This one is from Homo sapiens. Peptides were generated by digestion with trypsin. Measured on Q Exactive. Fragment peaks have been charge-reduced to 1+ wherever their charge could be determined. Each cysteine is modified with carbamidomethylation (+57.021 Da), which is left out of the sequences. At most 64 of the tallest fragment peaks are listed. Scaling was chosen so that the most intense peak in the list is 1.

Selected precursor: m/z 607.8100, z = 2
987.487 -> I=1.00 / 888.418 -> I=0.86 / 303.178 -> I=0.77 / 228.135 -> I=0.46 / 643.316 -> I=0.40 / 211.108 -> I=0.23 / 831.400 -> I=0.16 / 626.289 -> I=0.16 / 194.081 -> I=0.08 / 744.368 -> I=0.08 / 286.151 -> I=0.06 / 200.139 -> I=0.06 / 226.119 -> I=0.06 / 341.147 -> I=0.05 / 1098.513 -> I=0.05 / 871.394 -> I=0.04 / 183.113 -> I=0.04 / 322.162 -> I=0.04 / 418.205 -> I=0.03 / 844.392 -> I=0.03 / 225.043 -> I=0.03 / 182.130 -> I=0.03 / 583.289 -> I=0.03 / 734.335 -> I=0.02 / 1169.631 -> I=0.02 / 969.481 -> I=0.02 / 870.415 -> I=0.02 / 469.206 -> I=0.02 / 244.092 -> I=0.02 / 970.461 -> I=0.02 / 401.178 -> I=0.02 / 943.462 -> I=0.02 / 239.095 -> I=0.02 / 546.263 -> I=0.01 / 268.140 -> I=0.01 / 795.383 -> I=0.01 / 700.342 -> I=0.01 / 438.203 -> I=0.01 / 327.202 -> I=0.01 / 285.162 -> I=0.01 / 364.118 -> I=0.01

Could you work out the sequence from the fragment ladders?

A precursor at m/z 607.8100 with charge 2+ means a neutral mass of 1213.605 Da.

y series, read from the C-terminus, starting from water plus a proton (19.018):
y2 303.178: +284.160 = a gap that may be Q + R (this step gives no order)
y3 418.205: +115.027 = D
y4 546.263: +128.058 = Q
y5 643.316: +97.053 = P
y6 744.368: +101.052 = T
y7 831.400: +87.032 = S
y8 888.418: +57.018 = G
y9 987.487: +99.069 = V
Step from the final y ion to the whole peptide (MH+): 227.13 = a gap that may be A + R, or L/I + N, or Q + V (this step gives no order)

b series read N-terminus first; origin at a proton (1.007):
b2 228.135: +227.128 = a gap that may be A + R, or L/I + N, or Q + V (this step gives no order)
b3 327.202: +99.067 = V

So far the sequence reads [227.128]VGSTPQD[284.160], with masses in place of the unread parts.

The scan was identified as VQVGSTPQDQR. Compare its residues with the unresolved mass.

227.128 Da is VQ, whose residues add up to 227.127.
284.160 Da is QR, whose residues add up to 284.160.
Its calculated mass is 1213.605 Da, and the precursor gives 1213.605.

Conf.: 99%
Ions assigned:
| m/z | ion |
|---|---|
| 303.178 | y2 |
| 418.205 | y3 |
| 546.263 | y4 |
| 643.316 | y5 |
| 322.162 | y5(2+) |
| 744.368 | y6 |
| 831.400 | y7 |
| 888.418 | y8 |
| 987.487 | y9 |
| 228.135 | b2 |
| 327.202 | b3 |
| 286.151 | y2-NH3 |
| 401.178 | y3-NH3 |
| 626.289 | y5-NH3 |
| 870.415 | y8-H2O |
| 871.394 | y8-NH3 |
| 969.481 | y9-H2O |
| 970.461 | y9-NH3 |
| 1098.513 | y10-NH3 |
| 211.108 | b2-NH3 |
| 200.139 | a2 |
| 226.119 | int. PQ |
| 244.092 | int. QD |
| 341.147 | int. PQD |
| 469.206 | int. PQDQ |